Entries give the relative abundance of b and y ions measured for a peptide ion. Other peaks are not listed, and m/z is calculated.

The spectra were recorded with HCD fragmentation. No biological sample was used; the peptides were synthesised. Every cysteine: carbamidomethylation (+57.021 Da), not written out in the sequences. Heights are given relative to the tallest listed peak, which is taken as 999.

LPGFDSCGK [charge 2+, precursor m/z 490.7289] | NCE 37
147.11 56 = y1
204.13 135 = y2
211.14 56 = b2
268.17 15 = b3
357.15 7 = y6 2+
364.16 187 = y3
415.23 4 = b4
434.19 631 = y8 2+
451.20 388 = y4
566.22 248 = y5
713.29 273 = y6
770.31 999 = y7
867.37 219 = y8

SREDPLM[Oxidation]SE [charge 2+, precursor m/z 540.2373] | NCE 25
148.06 161 = y1
235.09 999 = y2
244.14 16 = b2
293.14 18 = b5 2+
349.68 80 = b6 2+
373.18 13 = b3
382.13 256 = y3
423.19 616 = b7 2+
466.71 200 = b8 2+
488.21 293 = b4
495.21 8 = y4
585.26 52 = b5
592.26 103 = y5
698.35 615 = b6
707.29 5 = y6
836.33 6 = y7
845.38 898 = b7
932.41 101 = b8

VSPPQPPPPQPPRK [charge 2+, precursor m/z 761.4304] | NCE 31
147.11 6 = y1
410.25 9 = y7 2+
458.77 34 = y8 2+
497.32 30 = y4
507.30 151 = y9 2+
509.27 16 = b5
571.33 11 = y10 2+
606.32 9 = b6
619.85 16 = y11 2+
668.38 999 = y12 2+
711.90 11 = y13 2+
819.48 12 = y7
916.54 83 = y8
1013.59 352 = y9
1141.65 9 = y10
1238.70 75 = y11

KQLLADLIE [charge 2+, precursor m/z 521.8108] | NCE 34
148.06 797 = y1
257.16 24 = b2
261.14 292 = y2
277.69 3 = b5 2+
335.20 38 = b6 2+
370.24 75 = b3
374.23 9 = y3
391.74 11 = b7 2+
448.28 4 = b8 2+
483.33 100 = b4
554.37 102 = b5
669.39 591 = b6
782.48 999 = b7
895.56 157 = b8

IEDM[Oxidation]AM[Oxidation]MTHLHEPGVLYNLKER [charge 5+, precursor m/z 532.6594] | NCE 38
175.12 449 = y1
243.13 345 = b2
273.17 73 = y4 2+
304.16 239 = y2
330.20 106 = y5 2+
358.16 139 = b3
396.90 186 = y10 3+
411.73 278 = y6 2+
432.26 592 = y3
468.27 278 = y7 2+
517.80 54 = y8 2+
545.34 432 = y4
546.31 204 = y9 2+
594.84 434 = y10 2+
659.38 792 = y5
695.35 52 = y17 3+
727.89 56 = y12 2+
822.45 999 = y6
935.53 519 = y7
1034.60 62 = y8
1091.62 165 = y9
1188.67 297 = y10
1317.72 46 = y11

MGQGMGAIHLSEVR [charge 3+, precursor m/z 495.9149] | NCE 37
175.12 361 = y1
189.07 203 = b2
274.19 610 = y2
317.13 129 = b3
370.71 589 = y6 2+
490.26 554 = y4
491.28 265 = y9 2+
585.31 119 = y11 2+
603.35 794 = y5
740.40 999 = y6
853.49 290 = y7
924.53 85 = y8
981.55 503 = y9
1169.61 284 = y11

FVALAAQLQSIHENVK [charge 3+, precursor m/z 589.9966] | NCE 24
147.11 14 = y1
246.18 7 = y2
247.14 240 = b2
318.18 123 = b3
360.22 9 = y3
370.21 3 = y6 2+
413.72 4 = y7 2+
431.27 19 = b4
477.75 4 = y8 2+
489.27 19 = y4
502.30 15 = b5
534.30 14 = y9 2+
626.33 35 = y5
633.84 150 = y11 2+
669.36 286 = y12 2+
725.90 198 = y13 2+
739.41 12 = y6
761.42 999 = y14 2+
810.96 59 = y15 2+
826.44 35 = y7
954.50 37 = y8
1067.58 24 = y9
1195.64 18 = y10
1266.68 5 = y11

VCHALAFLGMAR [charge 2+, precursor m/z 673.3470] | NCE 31
175.12 121 = y1
246.16 38 = y2
260.11 128 = b2
377.20 41 = y3
397.17 512 = b3
434.22 187 = y4
456.74 9 = b8 2+
468.20 345 = b4
543.80 741 = y10 2+
547.30 160 = y5
581.29 144 = b5
623.81 295 = y11 2+
652.32 109 = b6
694.37 378 = y6
765.41 780 = y7
799.39 60 = b7
878.49 927 = y8
912.48 34 = b8
949.53 999 = y9
969.50 14 = b9
1086.59 437 = y10

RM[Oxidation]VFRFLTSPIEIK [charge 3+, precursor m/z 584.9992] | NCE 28
147.11 251 = y1
260.20 464 = y2
300.19 3 = y5 2+
353.69 28 = b5 2+
389.24 29 = y3
403.21 4 = b3
427.23 5 = b6 2+
534.29 8 = b8 2+
577.81 156 = b9 2+
599.38 17 = y5
626.34 5 = b10 2+
682.88 186 = b11 2+
686.41 11 = y6
747.40 999 = b12 2+
787.46 17 = y7
798.94 7 = y13 2+
803.94 229 = b13 2+
900.54 4 = y8
1047.61 9 = y9

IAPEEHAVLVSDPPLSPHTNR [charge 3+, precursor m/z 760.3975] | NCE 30
175.12 23 = y1
185.13 46 = b2
264.14 14 = y4 2+
282.18 8 = b3
312.66 31 = y5 2+
356.18 16 = y6 2+
390.21 9 = y3
412.72 9 = y7 2+
461.25 111 = y8 2+
509.78 999 = y9 2+
527.27 11 = y4
530.30 36 = b10 2+
540.27 10 = b5
567.29 17 = y10 2+
610.80 9 = y11 2+
624.32 135 = y5
677.33 33 = b6
711.35 147 = y6
728.38 16 = b14 2+
748.36 51 = b7
784.92 128 = b15 2+
824.44 61 = y7
847.43 74 = b8
870.46 117 = y16 2+
921.49 208 = y8
945.49 19 = b18 2+
960.51 67 = b9
1018.54 179 = y9
1048.03 16 = y19 2+
1059.58 52 = b10
1133.57 14 = y10
1220.60 31 = y11
1261.64 124 = b12

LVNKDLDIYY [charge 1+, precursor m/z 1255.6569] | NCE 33
182.08 331 = y1
213.16 476 = b2
327.20 391 = b3
570.32 999 = b5
683.41 510 = b6
798.44 641 = b7
911.52 334 = b8